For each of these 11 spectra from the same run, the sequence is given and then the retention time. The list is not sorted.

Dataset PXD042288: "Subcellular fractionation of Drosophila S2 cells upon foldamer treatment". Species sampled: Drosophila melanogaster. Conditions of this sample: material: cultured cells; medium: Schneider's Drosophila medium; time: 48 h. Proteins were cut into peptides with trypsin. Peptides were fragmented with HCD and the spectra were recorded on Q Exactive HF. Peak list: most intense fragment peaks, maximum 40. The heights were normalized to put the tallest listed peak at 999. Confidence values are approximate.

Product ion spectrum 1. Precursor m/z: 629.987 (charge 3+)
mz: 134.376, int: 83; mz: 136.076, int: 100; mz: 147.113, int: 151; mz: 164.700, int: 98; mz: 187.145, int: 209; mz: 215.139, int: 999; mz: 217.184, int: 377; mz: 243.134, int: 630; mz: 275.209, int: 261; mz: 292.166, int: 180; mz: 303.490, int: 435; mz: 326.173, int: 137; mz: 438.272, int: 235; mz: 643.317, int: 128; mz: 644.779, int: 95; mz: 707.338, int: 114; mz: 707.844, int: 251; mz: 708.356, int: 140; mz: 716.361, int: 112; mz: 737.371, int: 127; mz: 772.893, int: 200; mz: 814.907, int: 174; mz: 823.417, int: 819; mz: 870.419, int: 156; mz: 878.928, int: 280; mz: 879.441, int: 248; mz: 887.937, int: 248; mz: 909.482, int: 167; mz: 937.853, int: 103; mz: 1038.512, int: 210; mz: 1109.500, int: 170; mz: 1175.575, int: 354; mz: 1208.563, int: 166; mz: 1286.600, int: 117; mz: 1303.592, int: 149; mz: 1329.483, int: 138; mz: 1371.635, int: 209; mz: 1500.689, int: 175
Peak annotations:
mz,ion
215.139,a2
823.417,y13^2
243.134,b2
1175.575,y9
878.928,y14-H2O^2
275.209,y2
887.937,y14^2
438.272,y3
1038.512,y8
772.893,y12^2
292.166,int(YK)
814.907,y13-NH3^2
147.113,y1
326.173,b3-H2O
643.317,y10-H2O^2
1286.600,y10-NH3
707.338,y11-H2O^2
136.076,immonium Y
Putative IDs:
1) LETLQQHENEEVYKK 99%
Elution time: 29.8 minutes

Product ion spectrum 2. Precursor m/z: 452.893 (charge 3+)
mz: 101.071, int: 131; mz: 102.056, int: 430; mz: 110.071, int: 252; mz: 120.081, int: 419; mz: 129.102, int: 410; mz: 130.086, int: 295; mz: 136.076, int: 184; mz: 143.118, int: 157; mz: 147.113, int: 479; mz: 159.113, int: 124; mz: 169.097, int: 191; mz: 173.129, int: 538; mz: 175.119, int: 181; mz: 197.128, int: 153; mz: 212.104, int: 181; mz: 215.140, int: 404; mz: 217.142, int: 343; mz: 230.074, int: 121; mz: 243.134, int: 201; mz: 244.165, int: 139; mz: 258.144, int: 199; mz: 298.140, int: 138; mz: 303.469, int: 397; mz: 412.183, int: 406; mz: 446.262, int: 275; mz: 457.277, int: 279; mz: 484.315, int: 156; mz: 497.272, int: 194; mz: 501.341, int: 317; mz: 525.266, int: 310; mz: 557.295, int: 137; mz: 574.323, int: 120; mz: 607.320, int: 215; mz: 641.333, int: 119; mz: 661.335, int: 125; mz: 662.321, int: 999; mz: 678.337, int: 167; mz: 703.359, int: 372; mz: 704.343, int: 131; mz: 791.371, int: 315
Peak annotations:
mz,ion
147.113,y1
102.056,immonium E
129.102,y1-H2O
412.183,b4
703.359,y6
525.266,b5
130.086,y1-NH3
446.262,y4
258.144,y2-H2O
497.272,a5
169.097,b2
298.140,b3
557.295,y5-NH3
101.071,immonium Q
574.323,y5
Putative IDs:
1) PAENLEEQGLEK 99%
Elution time: 33.4 minutes

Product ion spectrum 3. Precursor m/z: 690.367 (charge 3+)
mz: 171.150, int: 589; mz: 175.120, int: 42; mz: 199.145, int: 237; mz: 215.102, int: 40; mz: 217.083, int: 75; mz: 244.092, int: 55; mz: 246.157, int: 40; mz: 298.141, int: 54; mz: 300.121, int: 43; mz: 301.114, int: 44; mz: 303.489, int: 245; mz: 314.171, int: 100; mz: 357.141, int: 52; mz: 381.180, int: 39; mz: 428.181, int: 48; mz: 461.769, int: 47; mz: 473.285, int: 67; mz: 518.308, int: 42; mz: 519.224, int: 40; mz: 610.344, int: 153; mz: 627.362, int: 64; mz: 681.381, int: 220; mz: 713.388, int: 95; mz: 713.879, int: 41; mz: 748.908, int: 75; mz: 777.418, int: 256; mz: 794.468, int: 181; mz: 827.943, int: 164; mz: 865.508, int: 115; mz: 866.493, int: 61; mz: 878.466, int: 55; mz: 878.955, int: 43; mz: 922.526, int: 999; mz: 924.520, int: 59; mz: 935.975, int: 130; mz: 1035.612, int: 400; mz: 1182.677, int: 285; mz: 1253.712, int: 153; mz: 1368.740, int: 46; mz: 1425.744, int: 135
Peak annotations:
mz,ion
922.526,y9
171.150,a2
1035.612,y10
1182.677,y11
777.418,y16^2
199.145,b2
681.381,y6
794.468,y7
827.943,y17^2
1253.712,y12
610.344,y5
935.975,y19^2
865.508,y8
314.171,b3
713.388,y14^2
748.908,y15^2
217.083,int(DT)
473.285,y4
627.362,y12^2
244.092,int(AGD)
878.466,y18^2
461.769,y9^2
1368.740,y13
301.114,int(GAGD)
175.120,y1
518.308,y10^2
215.102,int(VD)
246.157,y2
Putative IDs:
1) VVDTTGAGDAFIGALAHNLAR 99%
Elution time: 59.8 minutes

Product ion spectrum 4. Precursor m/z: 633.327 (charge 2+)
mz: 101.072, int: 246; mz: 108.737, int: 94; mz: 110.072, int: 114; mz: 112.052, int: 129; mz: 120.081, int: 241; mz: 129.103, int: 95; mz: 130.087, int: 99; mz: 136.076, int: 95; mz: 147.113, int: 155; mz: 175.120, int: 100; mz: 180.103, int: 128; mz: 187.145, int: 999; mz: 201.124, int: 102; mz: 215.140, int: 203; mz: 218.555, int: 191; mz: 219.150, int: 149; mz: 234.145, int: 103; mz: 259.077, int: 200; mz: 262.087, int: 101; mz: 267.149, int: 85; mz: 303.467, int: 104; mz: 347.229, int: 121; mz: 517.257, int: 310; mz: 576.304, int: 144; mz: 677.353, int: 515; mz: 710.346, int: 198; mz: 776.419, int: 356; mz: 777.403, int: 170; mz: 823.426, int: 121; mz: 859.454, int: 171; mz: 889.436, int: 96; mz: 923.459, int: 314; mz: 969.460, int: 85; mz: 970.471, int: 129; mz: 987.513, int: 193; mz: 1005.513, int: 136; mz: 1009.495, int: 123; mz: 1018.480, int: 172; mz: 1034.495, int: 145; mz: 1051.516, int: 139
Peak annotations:
mz,ion
187.145,a2
677.353,y6
776.419,y7
923.459,y8
517.257,y9-H2O^2
101.072,immonium Q
215.140,b2
987.513,y9-CH4SO
859.454,y8-CH4SO
147.113,y1
1034.495,y9-NH3
576.304,y5
1051.516,y9
347.229,y3
234.145,y2
201.124,int(VT)
130.087,y1-NH3
129.103,y1-H2O
Putative IDs:
1) TIQM[Oxidation]VTNDLSK 99%
Elution time: 36.4 minutes

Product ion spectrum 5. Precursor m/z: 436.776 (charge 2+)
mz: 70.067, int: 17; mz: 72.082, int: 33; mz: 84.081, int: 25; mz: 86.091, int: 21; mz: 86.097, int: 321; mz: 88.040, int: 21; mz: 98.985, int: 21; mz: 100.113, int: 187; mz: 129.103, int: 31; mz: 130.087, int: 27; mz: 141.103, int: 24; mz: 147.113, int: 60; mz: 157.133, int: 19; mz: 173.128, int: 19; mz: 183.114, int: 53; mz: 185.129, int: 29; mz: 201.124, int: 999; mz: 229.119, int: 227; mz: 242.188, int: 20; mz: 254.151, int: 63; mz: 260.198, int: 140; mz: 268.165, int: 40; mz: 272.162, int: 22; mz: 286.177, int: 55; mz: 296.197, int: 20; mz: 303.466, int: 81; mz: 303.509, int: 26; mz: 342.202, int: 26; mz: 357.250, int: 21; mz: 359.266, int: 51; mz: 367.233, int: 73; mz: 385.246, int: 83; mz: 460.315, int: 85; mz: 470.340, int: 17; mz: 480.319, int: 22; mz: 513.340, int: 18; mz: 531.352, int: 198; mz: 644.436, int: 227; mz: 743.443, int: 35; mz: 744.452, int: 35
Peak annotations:
mz,ion
201.124,a2
86.097,immonium L/I
229.119,b2
644.436,y6
531.352,y5
260.198,y2
385.246,int(LLSA)
254.151,int(LSA-H2O)
147.113,y1
129.103,y1-H2O
185.129,int(AI)
130.087,y1-NH3
342.202,b3
84.081,immonium K-NH3
272.162,int(LSA)
88.040,a1
242.188,y2-H2O
157.133,int(AI-CO)
513.340,y5-H2O
Putative IDs:
1) DLLSAIIK 90%
Elution time: 55.8 minutes

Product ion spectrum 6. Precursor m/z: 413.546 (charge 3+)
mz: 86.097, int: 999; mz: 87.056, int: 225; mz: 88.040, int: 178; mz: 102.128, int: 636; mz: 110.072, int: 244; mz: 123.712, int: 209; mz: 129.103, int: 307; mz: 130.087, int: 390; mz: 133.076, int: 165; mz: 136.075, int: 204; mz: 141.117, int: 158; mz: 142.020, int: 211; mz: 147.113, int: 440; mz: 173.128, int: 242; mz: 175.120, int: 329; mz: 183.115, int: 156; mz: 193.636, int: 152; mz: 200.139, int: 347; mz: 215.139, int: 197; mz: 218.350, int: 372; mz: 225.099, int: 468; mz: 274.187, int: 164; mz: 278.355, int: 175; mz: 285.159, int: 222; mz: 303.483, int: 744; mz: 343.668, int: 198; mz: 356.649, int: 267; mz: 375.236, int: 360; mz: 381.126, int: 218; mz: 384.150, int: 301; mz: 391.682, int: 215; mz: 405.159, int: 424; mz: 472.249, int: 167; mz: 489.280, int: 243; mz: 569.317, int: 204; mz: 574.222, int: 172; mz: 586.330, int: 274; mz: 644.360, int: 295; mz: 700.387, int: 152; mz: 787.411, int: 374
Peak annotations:
mz,ion
86.097,immonium L/I
787.411,y7
375.236,y3
200.139,a2
175.120,y1
586.330,y5
110.072,immonium H
489.280,y4
87.056,a1
285.159,y5-NH3^2
472.249,y4-NH3
274.187,y2
700.387,y6
Putative IDs:
1) NLSHSNPNTVR 99%
Elution time: 23.1 minutes

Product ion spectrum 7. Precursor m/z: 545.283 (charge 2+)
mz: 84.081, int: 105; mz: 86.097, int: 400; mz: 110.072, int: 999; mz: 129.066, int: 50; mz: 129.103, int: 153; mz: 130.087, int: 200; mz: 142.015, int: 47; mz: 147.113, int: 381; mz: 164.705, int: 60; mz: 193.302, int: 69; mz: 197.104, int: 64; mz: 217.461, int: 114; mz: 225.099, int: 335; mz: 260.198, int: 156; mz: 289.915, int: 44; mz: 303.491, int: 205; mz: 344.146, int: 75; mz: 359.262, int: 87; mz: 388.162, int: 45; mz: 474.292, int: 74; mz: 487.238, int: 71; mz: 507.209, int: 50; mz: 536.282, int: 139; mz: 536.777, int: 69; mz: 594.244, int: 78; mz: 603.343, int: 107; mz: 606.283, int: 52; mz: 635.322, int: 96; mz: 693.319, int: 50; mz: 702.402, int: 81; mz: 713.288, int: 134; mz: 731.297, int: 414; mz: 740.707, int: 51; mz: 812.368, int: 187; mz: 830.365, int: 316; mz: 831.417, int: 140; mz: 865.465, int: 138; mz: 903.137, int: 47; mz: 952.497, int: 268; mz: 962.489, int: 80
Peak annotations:
mz,ion
110.072,immonium H
731.297,b6
86.097,immonium L/I
147.113,y1
225.099,b2
830.365,b7
952.497,y8
130.087,y1-NH3
260.198,y2
129.103,y1-H2O
536.282,prec-H2O^2
865.465,y7
713.288,b6-H2O
603.343,y5
84.081,immonium K-NH3
359.262,y3
702.402,y6
344.146,int(VED)
474.292,y4
197.104,a2
507.209,int(YVED)
388.162,b3
Putative IDs:
1) HSYVEDVIK 99%
Elution time: 35.9 minutes

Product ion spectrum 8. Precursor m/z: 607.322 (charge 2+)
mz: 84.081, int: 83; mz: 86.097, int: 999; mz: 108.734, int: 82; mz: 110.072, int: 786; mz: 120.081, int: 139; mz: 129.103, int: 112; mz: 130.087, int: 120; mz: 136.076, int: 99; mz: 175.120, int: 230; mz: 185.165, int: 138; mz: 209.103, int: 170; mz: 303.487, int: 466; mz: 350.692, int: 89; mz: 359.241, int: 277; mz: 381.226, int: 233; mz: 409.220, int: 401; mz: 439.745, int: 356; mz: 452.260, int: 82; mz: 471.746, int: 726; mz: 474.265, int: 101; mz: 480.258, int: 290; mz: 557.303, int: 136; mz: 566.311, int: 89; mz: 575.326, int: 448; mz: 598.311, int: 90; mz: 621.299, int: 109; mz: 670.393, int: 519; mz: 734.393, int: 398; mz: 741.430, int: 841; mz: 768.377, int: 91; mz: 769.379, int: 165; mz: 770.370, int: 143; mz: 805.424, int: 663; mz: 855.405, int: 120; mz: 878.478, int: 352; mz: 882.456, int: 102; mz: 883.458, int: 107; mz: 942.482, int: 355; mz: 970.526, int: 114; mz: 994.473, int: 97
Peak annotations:
mz,ion
86.097,immonium L/I
741.430,y7-CH4SO
110.072,immonium H
471.746,y8^2
805.424,y7
670.393,y6-CH4SO
575.326,b6-H2O
409.220,b4
734.393,y6
439.745,y8-CH4SO^2
942.482,y8
480.258,b5
359.241,y3
381.226,a4
175.120,y1
209.103,int(HA)
557.303,y5-CH4SO
855.405,b8
621.299,y5
474.265,y4
598.311,prec-H2O^2
452.260,a5
Putative IDs:
1) ASIHALM[Oxidation]DLAR 99%
Elution time: 38.8 minutes

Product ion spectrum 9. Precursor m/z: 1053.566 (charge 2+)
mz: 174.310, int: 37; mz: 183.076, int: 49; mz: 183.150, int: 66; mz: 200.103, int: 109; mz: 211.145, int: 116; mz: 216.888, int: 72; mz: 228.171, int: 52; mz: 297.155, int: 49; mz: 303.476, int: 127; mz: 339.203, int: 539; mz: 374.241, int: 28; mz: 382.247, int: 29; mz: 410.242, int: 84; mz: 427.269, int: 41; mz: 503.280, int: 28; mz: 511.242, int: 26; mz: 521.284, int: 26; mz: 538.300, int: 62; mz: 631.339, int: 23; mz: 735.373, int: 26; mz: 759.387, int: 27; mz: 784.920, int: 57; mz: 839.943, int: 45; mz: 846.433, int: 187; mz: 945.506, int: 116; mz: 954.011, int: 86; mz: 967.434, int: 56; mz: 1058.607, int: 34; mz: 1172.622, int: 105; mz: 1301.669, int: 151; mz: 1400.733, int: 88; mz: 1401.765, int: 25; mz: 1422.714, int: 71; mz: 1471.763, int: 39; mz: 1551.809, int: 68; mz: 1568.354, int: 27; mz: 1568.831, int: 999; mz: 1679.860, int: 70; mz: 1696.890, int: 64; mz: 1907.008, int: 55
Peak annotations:
mz,ion
1568.831,y14
339.203,int(QPL)
846.433,y7
1301.669,y11
945.506,y8
211.145,int(PL)
200.103,b2
1172.622,y10
1400.733,y12
954.011,y17^2
410.242,b4
1679.860,y15-NH3
1551.809,y14-NH3
183.150,int(PL-CO)
1696.890,y15
538.300,b5
784.920,y14^2
1907.008,y17
183.076,b2-NH3
297.155,b3
839.943,y15-H2O^2
1471.763,y13
382.247,a4
503.280,y4
374.241,y3
759.387,y6
521.284,y9-NH3^2
631.339,y5
Putative IDs:
1) AQPLQPAVENLVSQQENIK 99%
Elution time: 52.0 minutes

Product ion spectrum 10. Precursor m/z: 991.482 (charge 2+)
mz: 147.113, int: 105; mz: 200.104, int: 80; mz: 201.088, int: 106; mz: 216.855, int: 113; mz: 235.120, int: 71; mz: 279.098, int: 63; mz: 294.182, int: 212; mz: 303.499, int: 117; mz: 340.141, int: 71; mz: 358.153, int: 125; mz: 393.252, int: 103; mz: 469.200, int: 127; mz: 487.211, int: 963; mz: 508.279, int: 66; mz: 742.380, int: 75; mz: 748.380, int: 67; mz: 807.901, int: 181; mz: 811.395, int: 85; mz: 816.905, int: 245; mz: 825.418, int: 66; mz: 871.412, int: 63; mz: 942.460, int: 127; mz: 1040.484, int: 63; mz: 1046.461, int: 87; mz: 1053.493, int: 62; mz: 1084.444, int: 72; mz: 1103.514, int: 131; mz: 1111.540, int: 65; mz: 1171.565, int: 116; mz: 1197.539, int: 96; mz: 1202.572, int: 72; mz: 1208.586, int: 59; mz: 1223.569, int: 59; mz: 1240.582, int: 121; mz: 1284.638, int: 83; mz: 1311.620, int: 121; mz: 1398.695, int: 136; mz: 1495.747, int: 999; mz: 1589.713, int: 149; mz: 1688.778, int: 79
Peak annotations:
mz,ion
1495.747,y13
487.211,b3
816.905,y14^2
294.182,y2
807.901,y14-H2O^2
1589.713,b13
1398.695,y12
942.460,y8
469.200,b3-H2O
1311.620,b11
1240.582,b10
1171.565,y10
201.088,int(AE)
147.113,y1
393.252,y3
811.395,b6
1284.638,y11
200.104,int(QA)
1688.778,b14
742.380,y6
235.120,int(HP)
748.380,y13^2
508.279,y4
1111.540,b9
279.098,int(YD)
871.412,y7
1053.493,y9-NH3
1223.569,b10-NH3
Putative IDs:
1) YWHPNITQAEAYDVFK 90%
Elution time: 54.5 minutes

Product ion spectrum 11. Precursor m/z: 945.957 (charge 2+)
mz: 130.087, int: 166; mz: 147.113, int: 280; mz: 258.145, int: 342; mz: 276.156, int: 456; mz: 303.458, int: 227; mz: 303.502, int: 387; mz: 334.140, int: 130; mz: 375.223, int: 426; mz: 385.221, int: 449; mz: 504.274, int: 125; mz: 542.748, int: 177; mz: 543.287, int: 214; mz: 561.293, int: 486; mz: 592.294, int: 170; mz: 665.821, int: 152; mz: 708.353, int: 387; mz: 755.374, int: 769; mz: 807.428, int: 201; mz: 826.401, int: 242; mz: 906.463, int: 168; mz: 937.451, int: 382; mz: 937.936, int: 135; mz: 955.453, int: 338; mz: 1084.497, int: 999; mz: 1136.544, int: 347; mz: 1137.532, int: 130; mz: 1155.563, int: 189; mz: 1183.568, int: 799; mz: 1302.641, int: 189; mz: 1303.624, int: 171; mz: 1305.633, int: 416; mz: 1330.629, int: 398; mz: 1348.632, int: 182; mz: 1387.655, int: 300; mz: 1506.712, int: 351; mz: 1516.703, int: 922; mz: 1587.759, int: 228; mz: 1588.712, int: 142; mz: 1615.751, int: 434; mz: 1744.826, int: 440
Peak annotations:
mz,ion
1084.497,b10
1516.703,b14
1183.568,b11
755.374,b7
561.293,y5
276.156,y2
385.221,b3
1744.826,b16
1615.751,b15
375.223,y3
1330.629,b12
708.353,y6
937.451,prec-NH3^2
1506.712,y14
1136.544,y10
258.145,y2-H2O
955.453,b9
1387.655,b13
147.113,y1
826.401,b8
543.287,b5
807.428,y7
1155.563,a11
1302.641,a12
1348.632,y12
542.748,b10^2
592.294,b11^2
130.087,y1-NH3
665.821,b12^2
334.140,int(FGE)
504.274,y4
Putative IDs:
1) RIDASPDAEEVFGEVEK 99%
Elution time: 47.9 minutes